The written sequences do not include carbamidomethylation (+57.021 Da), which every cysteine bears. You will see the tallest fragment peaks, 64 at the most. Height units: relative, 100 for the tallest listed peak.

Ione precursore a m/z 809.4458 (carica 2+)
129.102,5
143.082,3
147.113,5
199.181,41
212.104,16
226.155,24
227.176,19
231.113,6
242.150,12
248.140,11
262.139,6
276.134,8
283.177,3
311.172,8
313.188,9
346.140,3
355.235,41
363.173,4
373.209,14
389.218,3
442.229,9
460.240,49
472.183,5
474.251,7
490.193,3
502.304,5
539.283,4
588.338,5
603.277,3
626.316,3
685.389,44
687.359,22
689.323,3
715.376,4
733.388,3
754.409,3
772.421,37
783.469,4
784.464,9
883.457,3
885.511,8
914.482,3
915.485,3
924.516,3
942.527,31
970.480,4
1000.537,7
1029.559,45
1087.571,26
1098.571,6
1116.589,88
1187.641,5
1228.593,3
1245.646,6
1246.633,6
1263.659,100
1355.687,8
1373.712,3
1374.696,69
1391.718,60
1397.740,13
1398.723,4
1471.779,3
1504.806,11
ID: IIQFSSGLSPKPTDK
Estimated probability: 99%
Molecular formula: C73H120N18O23 | Theoretical neutral mass: 1616.8774 Da | Error: -0.2 ppm | Backbone bonds with an ion: 13 of 14 | Neutral mass: 1616.877 Da | Order not shown by the fragments: P12-T13
Fragment annotation:
129.102,5 y1-H2O
143.082,3 n/a
147.113,5 y1
199.181,41 a2
212.104,16 n/a
226.155,24 int PK
227.176,19 b2
231.113,6 n/a
242.150,12 int IQ
248.140,11 int QF-CO
262.139,6 y2
276.134,8 int QF
283.177,3 n/a
311.172,8 n/a
313.188,9 int SPK
346.140,3 n/a
355.235,41 b3
363.173,4 n/a
373.209,14 n/a
389.218,3 int IQF
442.229,9 y4-H2O
460.240,49 y4
472.183,5 n/a
474.251,7 n/a
490.193,3 n/a
502.304,5 b4
539.283,4 int PKPTD
588.338,5 y5
603.277,3 n/a
626.316,3 n/a
685.389,44 y6
687.359,22 y13-H2O^2+
689.323,3 n/a
715.376,4 b7-H2O
733.388,3 b7
754.409,3 y7-H2O
772.421,37 y7
783.469,4 n/a
784.464,9 n/a
883.457,3 n/a
885.511,8 y8
914.482,3 n/a
915.485,3 n/a
924.516,3 y9-H2O
942.527,31 y9
970.480,4 n/a
1000.537,7 n/a
1029.559,45 y10
1087.571,26 n/a
1098.571,6 y11-H2O
1116.589,88 y11
1187.641,5 n/a
1228.593,3 n/a
1245.646,6 y12-H2O
1246.633,6 y12-NH3
1263.659,100 y12
1355.687,8 n/a
1373.712,3 y13-H2O
1374.696,69 y13-NH3
1391.718,60 y13
1397.740,13 n/a
1398.723,4 n/a
1471.779,3 b14
1504.806,11 y14

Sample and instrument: Organisms in this study: Spodoptera frugiperda and Trichoplusia ni. Experimental condition: strain: High Five; material: cells; extract: tryptic peptides, high pH reversed-phase prefractionated; method: MaxQuant Andromeda peak list, HCD FTMS. Proteolytic enzyme: trypsin. Peaks come from MaxQuant's processed lists, in which most multiply charged fragments are given as 1+.